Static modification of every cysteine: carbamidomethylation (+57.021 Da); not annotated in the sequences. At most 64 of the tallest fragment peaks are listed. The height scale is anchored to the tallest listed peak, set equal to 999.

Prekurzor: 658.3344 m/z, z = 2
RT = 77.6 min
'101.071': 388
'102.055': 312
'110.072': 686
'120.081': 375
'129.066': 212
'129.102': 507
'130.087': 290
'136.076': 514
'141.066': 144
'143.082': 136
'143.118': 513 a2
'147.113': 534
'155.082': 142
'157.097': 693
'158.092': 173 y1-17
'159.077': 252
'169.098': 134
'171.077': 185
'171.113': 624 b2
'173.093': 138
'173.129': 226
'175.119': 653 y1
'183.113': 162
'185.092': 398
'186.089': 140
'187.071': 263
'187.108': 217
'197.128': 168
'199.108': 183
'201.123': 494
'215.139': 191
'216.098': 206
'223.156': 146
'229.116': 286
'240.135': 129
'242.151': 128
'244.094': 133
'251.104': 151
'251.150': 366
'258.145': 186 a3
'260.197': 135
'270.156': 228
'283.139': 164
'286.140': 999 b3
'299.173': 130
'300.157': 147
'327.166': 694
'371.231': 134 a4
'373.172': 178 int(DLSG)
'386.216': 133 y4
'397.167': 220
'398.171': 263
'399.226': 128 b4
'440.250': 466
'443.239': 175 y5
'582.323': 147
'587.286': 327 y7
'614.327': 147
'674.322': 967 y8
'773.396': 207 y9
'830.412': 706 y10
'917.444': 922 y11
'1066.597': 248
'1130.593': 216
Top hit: GLDLSGVSGSGPGGR
Posterior probability: 99%
PTMs: none; Molecular formula: C53H90N18O21; Bond coverage: 10 of 14; Cleavage: one end was not made by the enzyme

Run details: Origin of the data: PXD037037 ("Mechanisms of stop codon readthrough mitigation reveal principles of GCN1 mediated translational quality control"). The study covers Caenorhabditis elegans and Homo sapiens. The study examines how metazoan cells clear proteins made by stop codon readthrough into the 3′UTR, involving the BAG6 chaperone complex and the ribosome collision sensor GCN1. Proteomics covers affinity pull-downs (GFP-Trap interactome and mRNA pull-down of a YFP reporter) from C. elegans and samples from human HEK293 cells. Cleavage enzyme: trypsin. Fragmentation by HCD; spectra measured on Q Exactive HF.